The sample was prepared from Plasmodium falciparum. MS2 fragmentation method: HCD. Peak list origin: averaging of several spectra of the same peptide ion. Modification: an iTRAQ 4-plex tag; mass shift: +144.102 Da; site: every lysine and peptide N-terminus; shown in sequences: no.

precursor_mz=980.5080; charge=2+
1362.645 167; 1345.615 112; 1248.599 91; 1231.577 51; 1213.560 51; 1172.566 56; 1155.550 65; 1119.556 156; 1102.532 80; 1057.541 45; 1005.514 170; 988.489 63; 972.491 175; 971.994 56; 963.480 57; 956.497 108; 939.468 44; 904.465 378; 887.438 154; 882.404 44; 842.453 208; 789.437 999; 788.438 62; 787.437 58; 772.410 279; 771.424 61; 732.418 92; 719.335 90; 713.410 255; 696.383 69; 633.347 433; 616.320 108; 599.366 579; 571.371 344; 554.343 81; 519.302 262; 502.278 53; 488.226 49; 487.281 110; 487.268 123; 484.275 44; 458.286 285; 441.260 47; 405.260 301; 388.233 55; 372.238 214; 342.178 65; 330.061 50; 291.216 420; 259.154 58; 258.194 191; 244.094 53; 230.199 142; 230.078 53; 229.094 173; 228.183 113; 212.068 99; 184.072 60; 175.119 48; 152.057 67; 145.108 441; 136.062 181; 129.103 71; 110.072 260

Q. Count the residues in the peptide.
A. Length: 15 residues.

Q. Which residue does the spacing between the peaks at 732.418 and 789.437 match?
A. A difference of 57.019 is observed; it matches glycine (G), residue mass 57.021.

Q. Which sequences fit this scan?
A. INNINENTNGVNNNK [0.99]

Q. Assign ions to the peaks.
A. y(6) = 789.44; b(4) = 599.37; cleaved tag = 145.11; y(4) = 633.35; y(1) = 291.22; a(4) = 571.37; y(2) = 405.26; a(3) = 458.29; y(6)-NH3 = 772.41; y(3) = 519.30; b(5) = 713.41; b(2) = 372.24; b(6) = 842.45; b(1) = 258.19; internal-NN = 229.09; a(1) = 230.20; y(4)-NH3 = 616.32; b(7) = 956.50; y(5) = 732.42; b(5)-NH3 = 696.38; internal-NNI = 342.18; p-NH3^2+ = 971.99; y(2)-NH3 = 388.23; internal-NE = 244.09; y(3)-NH3 = 502.28; b(8) = 1057.54; b(7)-NH3 = 939.47

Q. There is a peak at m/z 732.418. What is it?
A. The peak at m/z 732.418 is the ion y(5), which here means the last 5 residues (VNNNK), charge 1+.